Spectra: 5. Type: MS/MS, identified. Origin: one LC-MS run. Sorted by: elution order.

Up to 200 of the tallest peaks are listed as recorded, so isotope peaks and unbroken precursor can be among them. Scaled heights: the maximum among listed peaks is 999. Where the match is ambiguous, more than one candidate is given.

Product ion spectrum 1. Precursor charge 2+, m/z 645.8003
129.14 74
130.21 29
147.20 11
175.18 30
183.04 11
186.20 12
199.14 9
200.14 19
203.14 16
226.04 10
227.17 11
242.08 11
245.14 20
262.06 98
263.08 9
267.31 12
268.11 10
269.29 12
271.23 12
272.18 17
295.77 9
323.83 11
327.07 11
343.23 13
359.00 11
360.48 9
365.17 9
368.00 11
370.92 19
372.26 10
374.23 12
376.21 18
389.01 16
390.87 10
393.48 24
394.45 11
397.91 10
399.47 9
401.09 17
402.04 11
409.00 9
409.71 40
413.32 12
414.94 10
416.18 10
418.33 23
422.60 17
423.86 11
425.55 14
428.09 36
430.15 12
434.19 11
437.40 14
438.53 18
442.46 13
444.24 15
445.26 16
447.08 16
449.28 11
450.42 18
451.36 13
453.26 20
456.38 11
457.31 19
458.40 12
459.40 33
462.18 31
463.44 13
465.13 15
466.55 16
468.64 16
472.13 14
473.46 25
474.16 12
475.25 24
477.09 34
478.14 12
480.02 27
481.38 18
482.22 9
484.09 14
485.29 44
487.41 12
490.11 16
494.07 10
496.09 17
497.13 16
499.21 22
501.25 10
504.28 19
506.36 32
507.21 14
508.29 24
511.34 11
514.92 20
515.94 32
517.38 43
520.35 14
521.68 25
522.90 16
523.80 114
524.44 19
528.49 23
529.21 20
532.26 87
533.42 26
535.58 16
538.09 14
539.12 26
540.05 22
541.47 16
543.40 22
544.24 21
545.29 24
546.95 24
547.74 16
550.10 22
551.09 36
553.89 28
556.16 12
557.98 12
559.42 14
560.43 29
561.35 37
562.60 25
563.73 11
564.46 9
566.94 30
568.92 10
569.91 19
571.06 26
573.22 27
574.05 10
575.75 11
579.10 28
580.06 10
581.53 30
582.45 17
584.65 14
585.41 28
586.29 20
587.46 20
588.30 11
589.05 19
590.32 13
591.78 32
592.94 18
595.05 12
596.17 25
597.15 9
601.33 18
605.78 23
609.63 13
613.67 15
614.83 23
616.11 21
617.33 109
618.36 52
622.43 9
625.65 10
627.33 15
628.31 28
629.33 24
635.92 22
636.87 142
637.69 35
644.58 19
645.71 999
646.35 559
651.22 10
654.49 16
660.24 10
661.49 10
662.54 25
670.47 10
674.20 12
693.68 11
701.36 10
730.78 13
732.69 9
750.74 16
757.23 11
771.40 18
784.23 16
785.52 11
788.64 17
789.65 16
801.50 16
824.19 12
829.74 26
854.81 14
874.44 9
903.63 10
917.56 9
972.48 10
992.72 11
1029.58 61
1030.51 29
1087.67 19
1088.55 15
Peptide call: EDLDRAEAESR
Assignment confidence: secure
Runners-up: nothing close
Modifications: none
Calculated monoisotopic mass: 1289.5848 Da
Mass error: +1.0 ppm
Explained intensity: 10%
Stretches of unproven order: E1-D2, L3-E7, A8-E9
Annotated peaks:
* 175.18 = y1
* 227.17 = b2-H2O
* 245.14 = b2
* 262.06 = y2
* 462.18 = y4
* 523.80 = y9++
* 636.87 = prec-H2O++
* 1029.58 = b9
* 1030.51 = b9 isotope

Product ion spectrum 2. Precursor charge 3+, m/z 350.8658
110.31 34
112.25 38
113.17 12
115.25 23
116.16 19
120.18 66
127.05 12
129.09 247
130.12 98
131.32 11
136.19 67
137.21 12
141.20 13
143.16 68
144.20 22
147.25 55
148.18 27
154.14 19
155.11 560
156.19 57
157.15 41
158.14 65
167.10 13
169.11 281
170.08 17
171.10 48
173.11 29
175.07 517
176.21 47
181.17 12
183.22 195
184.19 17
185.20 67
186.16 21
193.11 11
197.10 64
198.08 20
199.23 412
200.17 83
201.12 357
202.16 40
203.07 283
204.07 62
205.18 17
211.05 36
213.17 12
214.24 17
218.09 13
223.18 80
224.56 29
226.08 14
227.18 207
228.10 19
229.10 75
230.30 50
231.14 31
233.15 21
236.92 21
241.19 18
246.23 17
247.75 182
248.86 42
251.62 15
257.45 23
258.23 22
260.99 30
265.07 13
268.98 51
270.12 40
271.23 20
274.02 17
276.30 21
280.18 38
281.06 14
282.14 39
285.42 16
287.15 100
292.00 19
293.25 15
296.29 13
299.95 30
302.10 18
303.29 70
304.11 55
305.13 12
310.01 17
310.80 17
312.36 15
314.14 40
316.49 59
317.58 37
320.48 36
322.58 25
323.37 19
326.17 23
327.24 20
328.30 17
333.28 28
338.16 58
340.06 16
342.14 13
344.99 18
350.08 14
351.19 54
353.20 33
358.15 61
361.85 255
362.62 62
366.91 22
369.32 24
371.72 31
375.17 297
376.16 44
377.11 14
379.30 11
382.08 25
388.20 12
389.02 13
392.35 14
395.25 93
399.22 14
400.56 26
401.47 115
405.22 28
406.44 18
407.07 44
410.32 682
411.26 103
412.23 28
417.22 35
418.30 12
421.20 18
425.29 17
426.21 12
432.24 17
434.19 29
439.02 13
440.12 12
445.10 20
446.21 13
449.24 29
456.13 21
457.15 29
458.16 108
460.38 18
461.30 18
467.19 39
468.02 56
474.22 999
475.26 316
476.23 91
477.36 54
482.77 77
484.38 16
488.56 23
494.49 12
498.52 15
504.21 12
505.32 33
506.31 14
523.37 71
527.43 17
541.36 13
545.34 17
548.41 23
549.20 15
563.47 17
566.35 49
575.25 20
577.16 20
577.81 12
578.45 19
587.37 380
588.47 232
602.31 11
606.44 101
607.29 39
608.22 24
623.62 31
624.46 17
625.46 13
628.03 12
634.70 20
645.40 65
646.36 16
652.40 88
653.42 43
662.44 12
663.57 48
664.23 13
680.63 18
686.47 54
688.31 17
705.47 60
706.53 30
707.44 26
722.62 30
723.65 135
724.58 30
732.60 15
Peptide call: VEVAEKFTK
Assignment confidence: probable
Runners-up: nothing close
Modifications: none
Calculated monoisotopic mass: 1049.5757 Da
Mass error: -0.1 ppm
Explained intensity: 10%
Source protein: Hopanoid biosynthesis associated radical SAM protein HpnJ (hpnJ, A0A1S1P5S0)
Stretches of unproven order: V1-E2, F7-K9
Annotated peaks:
* 120.18 = immonium F
* 129.09 = y1-H2O
* 201.12 = a2
* 229.10 = b2
* 395.25 = y3
* 523.37 = y4
* 652.40 = y5
* 653.42 = y5 isotope
* 723.65 = y6
* 724.58 = y6 isotope

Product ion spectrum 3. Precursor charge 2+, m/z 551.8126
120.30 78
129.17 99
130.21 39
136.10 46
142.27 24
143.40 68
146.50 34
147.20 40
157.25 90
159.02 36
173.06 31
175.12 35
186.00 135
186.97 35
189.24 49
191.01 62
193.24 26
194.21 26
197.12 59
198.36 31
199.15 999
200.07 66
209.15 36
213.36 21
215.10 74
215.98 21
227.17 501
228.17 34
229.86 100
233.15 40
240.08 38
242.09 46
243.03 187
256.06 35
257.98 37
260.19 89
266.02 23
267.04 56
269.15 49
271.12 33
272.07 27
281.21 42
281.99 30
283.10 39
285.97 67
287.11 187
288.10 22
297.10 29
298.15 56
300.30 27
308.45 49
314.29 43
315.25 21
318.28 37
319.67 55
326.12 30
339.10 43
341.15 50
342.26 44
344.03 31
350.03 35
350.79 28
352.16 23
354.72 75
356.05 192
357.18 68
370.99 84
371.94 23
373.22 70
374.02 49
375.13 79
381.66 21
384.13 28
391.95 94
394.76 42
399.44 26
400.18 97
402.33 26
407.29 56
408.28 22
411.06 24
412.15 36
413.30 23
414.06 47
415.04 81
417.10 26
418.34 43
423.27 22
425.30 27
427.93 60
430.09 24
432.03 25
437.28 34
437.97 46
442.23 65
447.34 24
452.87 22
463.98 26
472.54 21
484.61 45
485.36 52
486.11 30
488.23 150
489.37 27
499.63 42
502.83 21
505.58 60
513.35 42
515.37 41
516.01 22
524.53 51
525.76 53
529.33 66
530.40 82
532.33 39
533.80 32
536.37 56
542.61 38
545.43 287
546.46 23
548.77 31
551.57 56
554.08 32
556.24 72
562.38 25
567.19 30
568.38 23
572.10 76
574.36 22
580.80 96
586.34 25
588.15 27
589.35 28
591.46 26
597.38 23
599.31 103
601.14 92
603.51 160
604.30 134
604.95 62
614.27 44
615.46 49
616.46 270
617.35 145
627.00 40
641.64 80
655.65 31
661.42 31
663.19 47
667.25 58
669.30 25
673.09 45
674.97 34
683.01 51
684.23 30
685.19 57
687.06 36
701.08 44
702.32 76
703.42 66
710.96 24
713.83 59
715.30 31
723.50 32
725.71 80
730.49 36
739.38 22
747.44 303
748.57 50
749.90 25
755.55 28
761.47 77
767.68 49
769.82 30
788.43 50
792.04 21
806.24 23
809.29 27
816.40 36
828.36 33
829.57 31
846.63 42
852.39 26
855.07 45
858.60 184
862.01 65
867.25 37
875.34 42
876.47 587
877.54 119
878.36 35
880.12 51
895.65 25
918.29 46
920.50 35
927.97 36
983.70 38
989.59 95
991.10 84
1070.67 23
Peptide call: ILEMAGDLIK
Assignment confidence: secure
Runners-up: nothing close
Modifications: none
Calculated monoisotopic mass: 1101.6104 Da
Mass error: +0.2 ppm
Explained intensity: 33%
Source protein: Transcription-repair-coupling factor (mfd, A0AAX3WE50)
Stretches of unproven order: none
Annotated peaks:
* 129.17 = y1-H2O
* 147.20 = y1
* 199.15 = a2
* 227.17 = b2
* 260.19 = y2
* 356.05 = b3
* 357.18 = b3 isotope
* 373.22 = y3
* 488.23 = y4
* 489.37 = y4 isotope
* 545.43 = y5
* 546.46 = y5 isotope
* 599.31 = y6-NH3
* 616.46 = y6
* 617.35 = y6 isotope
* 747.44 = y7
* 748.57 = y7 isotope
* 876.47 = y8
* 877.54 = y8 isotope
* 989.59 = y9

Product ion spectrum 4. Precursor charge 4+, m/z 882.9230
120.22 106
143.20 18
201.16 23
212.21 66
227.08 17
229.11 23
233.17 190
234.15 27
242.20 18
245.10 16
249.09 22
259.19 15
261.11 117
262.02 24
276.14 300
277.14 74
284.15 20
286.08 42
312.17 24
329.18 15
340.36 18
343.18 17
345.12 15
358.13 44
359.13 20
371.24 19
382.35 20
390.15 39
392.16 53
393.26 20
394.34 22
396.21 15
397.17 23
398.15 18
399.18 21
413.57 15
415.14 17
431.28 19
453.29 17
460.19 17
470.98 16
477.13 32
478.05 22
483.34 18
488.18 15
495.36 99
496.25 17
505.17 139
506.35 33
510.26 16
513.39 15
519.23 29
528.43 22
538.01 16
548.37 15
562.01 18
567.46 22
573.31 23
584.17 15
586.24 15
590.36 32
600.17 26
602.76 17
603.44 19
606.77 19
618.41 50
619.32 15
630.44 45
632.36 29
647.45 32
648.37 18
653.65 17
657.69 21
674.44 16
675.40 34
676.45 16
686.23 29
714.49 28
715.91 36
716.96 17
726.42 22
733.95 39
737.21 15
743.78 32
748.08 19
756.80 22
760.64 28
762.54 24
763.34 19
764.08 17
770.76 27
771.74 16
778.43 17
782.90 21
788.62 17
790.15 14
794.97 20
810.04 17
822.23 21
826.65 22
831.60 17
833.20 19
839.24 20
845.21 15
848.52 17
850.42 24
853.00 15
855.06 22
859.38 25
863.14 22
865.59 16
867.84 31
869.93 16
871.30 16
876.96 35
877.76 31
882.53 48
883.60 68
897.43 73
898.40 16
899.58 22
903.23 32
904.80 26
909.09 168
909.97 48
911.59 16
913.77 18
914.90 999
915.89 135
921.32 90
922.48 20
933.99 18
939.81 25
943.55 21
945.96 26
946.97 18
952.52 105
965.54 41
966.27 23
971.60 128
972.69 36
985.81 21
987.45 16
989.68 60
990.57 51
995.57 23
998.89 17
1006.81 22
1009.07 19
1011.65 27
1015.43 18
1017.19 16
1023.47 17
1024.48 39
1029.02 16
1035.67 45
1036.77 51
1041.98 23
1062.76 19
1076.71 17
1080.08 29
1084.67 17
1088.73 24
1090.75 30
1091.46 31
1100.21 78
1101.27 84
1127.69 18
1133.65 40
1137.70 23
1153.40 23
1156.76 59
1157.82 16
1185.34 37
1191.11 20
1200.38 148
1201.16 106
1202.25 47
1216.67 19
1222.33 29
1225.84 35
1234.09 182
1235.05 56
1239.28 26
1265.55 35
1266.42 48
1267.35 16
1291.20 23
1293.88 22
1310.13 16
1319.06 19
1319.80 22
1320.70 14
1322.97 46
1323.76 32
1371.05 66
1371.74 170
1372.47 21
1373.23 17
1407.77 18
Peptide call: LFEDIGLPNMSIENDRFMLC[+57.0215]GSPEMIKDTR
Assignment confidence: secure
Runners-up: nothing close
Modifications: carbamidomethylation on C20
Calculated monoisotopic mass: 3527.6557 Da
Mass error: +2.0 ppm
Explained intensity: 32%
Source protein: Ferredoxin--NADP reductase (fpr, A0A1S1P015)
Stretches of unproven order: L1-F2, L7-M10, S11-D15, R16-S22, P23-M25, K27-D28, T29-R30
Annotated peaks:
* 120.22 = immonium F
* 233.17 = a2
* 261.11 = b2
* 276.14 = y2
* 390.15 = b3
* 495.36 = y8++
* 505.17 = b4
* 506.35 = b4 isotope
* 519.23 = y4
* 618.41 = b5
* 619.32 = b5 isotope
* 632.36 = y5
* 675.40 = b6
* 676.45 = b6 isotope
* 914.90 = y23+++ or b16-NH3++
* 921.32 = y15++
* 952.52 = y24+++
* 1200.38 = y20++

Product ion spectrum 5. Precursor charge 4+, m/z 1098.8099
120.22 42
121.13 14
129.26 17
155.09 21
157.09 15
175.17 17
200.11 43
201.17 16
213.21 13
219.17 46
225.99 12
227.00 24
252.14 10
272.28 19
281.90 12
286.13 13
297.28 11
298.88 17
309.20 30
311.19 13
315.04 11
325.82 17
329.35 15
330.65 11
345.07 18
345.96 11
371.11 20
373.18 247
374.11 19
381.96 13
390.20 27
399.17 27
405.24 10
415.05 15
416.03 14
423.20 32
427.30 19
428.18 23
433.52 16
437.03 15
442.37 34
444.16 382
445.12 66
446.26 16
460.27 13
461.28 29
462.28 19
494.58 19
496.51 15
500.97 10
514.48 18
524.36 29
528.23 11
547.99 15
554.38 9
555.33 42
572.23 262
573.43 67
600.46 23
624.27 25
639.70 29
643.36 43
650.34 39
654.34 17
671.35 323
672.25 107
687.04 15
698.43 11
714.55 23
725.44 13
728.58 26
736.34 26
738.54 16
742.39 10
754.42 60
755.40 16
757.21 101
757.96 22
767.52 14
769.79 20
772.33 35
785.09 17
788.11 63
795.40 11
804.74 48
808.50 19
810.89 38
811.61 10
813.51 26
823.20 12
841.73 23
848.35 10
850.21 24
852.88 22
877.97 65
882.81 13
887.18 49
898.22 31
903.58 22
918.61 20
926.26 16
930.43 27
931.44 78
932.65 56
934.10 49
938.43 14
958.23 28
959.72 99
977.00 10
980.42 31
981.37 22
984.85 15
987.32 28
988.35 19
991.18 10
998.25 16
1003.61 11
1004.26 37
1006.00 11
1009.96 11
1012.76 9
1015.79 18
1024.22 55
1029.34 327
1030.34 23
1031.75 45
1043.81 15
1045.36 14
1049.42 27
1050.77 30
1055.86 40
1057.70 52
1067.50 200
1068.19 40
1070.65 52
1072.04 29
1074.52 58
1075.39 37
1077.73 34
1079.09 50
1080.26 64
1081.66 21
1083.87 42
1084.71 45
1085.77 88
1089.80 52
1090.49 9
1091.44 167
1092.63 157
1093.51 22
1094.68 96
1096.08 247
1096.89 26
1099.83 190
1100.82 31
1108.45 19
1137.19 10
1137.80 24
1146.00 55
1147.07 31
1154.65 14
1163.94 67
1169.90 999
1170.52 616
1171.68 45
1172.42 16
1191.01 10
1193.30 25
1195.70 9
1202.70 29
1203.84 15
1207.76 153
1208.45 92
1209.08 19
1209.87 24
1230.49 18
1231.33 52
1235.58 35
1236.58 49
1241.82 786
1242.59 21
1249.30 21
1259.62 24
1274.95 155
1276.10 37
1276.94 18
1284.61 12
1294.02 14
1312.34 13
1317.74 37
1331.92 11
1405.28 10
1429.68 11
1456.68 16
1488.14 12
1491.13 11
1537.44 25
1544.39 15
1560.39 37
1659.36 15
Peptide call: [-17.0265]-QNFAQVTNPPIDPIREEAVMSLVSFIGPRPNLLDMEGASR
Assignment confidence: secure
Runners-up: nothing close
Modifications: cyclisation to pyroglutamate on the N-terminus
Calculated monoisotopic mass: 4391.2042 Da
Mass error: +1.4 ppm
Explained intensity: 36%
Stretches of unproven order: Q1-F3, P9-I11, P13-I26, G27-R29, P30-D34, M35-E36, G37-R40
Annotated peaks:
* 120.22 = immonium F
* 373.18 = b3
* 374.11 = b3 isotope
* 390.20 = y4
* 444.16 = b4
* 445.12 = b4 isotope
* 572.23 = b5
* 573.43 = b5 isotope
* 650.34 = y6
* 671.35 = b6
* 672.25 = b6 isotope
* 754.42 = b7-H2O
* 755.40 = b7-H2O isotope
* 757.21 = y14++
* 772.33 = b7
* 1029.34 = y28+++
* 1067.50 = y29+++
* 1094.68 = prec-H2O++++
* 1169.90 = y32+++
* 1202.70 = y11
* 1203.84 = y11 isotope
* 1207.76 = y33+++
* 1208.45 = b22-H2O++

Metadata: The sample derives from Methylorubrum extorquens PA1. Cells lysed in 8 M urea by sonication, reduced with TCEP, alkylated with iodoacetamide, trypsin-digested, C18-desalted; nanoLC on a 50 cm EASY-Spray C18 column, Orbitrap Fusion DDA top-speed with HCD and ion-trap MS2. Sample conditions: strain: PA1; material: bacterial cells. Protein digestion was performed with trypsin. Setup: Orbitrap Fusion, HCD. Expect fragment mass errors of up to 0.5 m/z.